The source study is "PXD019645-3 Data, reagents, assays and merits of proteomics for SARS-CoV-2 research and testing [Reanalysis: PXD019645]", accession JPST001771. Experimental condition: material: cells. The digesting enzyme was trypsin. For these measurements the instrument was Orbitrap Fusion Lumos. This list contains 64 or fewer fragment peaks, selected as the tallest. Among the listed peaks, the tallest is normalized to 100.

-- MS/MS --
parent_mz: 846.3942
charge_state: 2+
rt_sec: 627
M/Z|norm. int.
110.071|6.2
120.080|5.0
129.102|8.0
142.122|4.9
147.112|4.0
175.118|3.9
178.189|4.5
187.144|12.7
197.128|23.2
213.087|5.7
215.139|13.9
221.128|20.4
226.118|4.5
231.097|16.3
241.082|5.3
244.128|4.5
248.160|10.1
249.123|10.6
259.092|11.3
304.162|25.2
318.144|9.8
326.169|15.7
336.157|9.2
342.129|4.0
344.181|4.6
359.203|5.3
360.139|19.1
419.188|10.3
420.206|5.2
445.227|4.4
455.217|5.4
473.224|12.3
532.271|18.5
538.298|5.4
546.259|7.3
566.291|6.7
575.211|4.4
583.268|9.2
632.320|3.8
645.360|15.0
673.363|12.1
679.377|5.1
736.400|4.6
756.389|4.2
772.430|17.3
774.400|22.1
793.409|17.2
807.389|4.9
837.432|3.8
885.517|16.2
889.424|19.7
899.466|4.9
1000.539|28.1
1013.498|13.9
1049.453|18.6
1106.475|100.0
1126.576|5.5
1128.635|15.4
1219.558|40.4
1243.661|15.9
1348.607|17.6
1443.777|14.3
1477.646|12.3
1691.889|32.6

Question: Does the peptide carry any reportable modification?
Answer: Yes, the peptide bears carbamidomethylation on C7.

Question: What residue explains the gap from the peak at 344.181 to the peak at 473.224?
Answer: The interval measures 129.043 and matches glutamate (E), residue mass 129.043.

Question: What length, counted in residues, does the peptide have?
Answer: Residue count: 14.

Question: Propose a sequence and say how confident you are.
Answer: LTEELGC[Carbamidomethyl]DEIIDRE
Assignment confidence: high, 99%

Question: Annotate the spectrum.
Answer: a2 = 187.144, b2-H2O = 197.128, int(TE-H2O) = 213.087, b2 = 215.139, int(TE) = 231.097, int(EE-H2O) = 241.082, int(EE) = 259.092, y2 = 304.162, b3-H2O = 326.169, int(TEE-H2O) = 342.129, b3 = 344.181, int(TEE) = 360.139, y3 = 419.188, a4 = 445.227, b4-H2O = 455.217, b4 = 473.224, y4 = 532.271, y5 = 645.360, y6-H2O = 756.389, y6 = 774.400, y7 = 889.424, y8 = 1049.453, y9 = 1106.475, y10 = 1219.558, y11 = 1348.607, y12 = 1477.646